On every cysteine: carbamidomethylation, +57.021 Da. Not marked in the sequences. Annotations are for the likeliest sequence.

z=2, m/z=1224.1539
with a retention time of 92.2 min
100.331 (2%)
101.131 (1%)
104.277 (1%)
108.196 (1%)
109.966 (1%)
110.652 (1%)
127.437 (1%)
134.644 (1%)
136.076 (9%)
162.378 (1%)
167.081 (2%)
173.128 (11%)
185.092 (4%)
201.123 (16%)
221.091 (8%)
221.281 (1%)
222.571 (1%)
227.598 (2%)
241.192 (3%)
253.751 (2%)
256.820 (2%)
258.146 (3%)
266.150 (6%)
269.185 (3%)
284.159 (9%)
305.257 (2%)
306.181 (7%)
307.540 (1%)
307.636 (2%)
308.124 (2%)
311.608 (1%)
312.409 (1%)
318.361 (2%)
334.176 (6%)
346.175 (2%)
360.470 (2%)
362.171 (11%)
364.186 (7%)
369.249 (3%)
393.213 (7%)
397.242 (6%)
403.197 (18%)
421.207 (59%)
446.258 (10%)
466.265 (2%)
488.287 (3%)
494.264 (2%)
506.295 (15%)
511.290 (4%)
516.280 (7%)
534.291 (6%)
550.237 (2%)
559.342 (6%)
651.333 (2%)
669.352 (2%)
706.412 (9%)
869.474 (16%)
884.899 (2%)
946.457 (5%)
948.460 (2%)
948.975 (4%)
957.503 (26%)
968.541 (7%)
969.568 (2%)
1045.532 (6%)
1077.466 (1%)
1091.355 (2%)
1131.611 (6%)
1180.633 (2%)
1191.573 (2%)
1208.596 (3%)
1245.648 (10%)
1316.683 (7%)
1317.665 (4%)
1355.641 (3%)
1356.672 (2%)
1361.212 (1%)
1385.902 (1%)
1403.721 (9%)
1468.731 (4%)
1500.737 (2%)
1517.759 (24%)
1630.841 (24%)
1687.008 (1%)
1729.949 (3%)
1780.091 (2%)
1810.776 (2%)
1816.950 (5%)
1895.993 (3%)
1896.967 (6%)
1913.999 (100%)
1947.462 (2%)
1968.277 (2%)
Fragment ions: 446.258 (y4); 559.342 (y5); 706.412 (y6); 869.474 (y7); 968.541 (y8); 1245.648 (y10); 1403.721 (y12); 1517.759 (y13); 1630.841 (y14); 1816.950 (y16); 1913.999 (y17); 957.503 (y17^2); 1180.633 (y21^2); 201.123 (b2); 364.186 (b3); 421.207 (b4); 534.291 (b5); 1131.611 (b11); 1316.683 (b13); 258.146 (y2-H2O); 1500.737 (y13-NH3); 1895.993 (y17-H2O); 1896.967 (y17-NH3); 346.175 (b3-H2O); 403.197 (b4-H2O); 516.280 (b5-H2O); 173.128 (a2); 393.213 (a4); 506.295 (a5); 167.081 (internal PS-H2O); 185.092 (internal PS); 221.091 (internal YG); 266.150 (internal PSV-H2O); 284.159 (internal PSV); 334.176 (internal IYG); 397.242 (internal IPSV); 511.290 (internal PSVIN); 136.076 (imm. Y)
First choice: SIYGIPSVINSANYVYFLGLEK
Est. probability: 99%
Runners-up: none close
PTMs: none
Formula: C116H175N25O33
Calculated monoisotopic mass: 2446.2784 Da
Explained intensity: 79%
Organism: Homo sapiens
Residues the ladder does not order: S7-V8, G19-K22

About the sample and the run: Biological source: Homo sapiens. The fragmentation method was HCD.